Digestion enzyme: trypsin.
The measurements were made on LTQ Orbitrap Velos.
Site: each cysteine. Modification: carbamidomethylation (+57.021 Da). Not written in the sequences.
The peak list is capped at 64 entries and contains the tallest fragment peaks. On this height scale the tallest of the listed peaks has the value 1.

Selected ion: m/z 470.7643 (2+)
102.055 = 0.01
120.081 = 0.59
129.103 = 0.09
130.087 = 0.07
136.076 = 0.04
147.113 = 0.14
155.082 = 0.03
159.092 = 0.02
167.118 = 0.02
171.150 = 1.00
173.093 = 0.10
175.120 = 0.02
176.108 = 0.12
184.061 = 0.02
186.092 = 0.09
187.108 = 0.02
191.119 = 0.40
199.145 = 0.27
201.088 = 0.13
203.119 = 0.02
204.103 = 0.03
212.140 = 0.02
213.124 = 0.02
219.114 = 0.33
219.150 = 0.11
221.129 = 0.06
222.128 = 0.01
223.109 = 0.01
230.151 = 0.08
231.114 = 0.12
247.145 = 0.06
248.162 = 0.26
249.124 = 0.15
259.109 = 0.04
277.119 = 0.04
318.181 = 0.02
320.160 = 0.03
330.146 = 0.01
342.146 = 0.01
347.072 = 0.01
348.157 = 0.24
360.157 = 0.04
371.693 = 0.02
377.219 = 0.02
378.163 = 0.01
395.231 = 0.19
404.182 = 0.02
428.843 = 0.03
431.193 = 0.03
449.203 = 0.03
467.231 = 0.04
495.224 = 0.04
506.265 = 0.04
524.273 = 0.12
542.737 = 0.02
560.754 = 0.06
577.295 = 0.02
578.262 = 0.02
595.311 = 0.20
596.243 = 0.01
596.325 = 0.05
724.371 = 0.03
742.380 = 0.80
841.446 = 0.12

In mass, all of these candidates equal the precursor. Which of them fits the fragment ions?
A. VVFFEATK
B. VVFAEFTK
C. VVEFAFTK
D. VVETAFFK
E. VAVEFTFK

B, peptide VVFAEFTK. Matches (b and y ions) = 7 for A, 9 for B, 7 for C, 5 for D and 3 for E.

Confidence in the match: 0.99
Ions assigned: 102.055 imm(E), 120.081 imm(F), 129.103 y1-H2O, 130.087 y1-NH3, 147.113 y1, 171.150 a2, 173.093 AE-CO internal, 191.119 FA-CO internal, 199.145 b2, 201.088 AE internal, 219.114 FA internal, 219.150 VF-CO internal, 221.129 FT-CO internal, 230.151 y2-H2O, 231.114 FT-H2O internal, 247.145 VF internal, 248.162 y2, 249.124 FT internal, 259.109 EF-H2O internal, 277.119 EF internal, 318.181 VFA internal, 330.146 FAE-H2O internal, 348.157 FAE internal, 371.693 y6++, 377.219 y3-H2O, 395.231 y3, 449.203 AEFT internal, 495.224 FAEF internal, 506.265 y4-H2O, 524.273 y4, 577.295 y5-H2O, 595.311 y5, 724.371 y6-H2O, 742.380 y6, 841.446 y7